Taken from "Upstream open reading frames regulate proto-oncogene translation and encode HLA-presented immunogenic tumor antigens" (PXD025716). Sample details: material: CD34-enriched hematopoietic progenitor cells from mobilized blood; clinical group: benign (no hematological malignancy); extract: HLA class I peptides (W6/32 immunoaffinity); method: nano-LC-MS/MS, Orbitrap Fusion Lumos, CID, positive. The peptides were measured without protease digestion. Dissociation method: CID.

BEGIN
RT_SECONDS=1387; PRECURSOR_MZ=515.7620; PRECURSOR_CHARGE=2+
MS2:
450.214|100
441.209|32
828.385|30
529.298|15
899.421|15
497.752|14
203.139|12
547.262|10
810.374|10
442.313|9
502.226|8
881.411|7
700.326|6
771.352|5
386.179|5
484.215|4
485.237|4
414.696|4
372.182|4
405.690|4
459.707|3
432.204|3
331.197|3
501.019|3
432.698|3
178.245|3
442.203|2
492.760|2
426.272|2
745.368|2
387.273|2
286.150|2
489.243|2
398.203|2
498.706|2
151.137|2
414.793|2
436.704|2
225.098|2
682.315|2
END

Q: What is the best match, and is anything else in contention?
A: ERSEPTQAL
How sure: 0.99

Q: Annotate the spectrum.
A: 450.214 -> b8²⁺ | 441.209 -> b8-H2O²⁺ | 828.385 -> b7 | 529.298 -> y5 | 899.421 -> b8 | 203.139 -> y2 | 810.374 -> b7-H2O | 502.226 -> b4 | 881.411 -> b8-H2O | 700.326 -> b6 | 484.215 -> b4-H2O | 414.696 -> b7²⁺ | 405.690 -> b7-H2O²⁺ | 331.197 -> y3 | 745.368 -> y7 | 286.150 -> b2 | 398.203 -> internal-PTQA | 682.315 -> b6-H2O

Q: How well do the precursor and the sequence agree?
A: We calculate m/z 515.7618, so the error is +0.3 ppm.

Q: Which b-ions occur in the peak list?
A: b2, b4, b6, b7 and b8.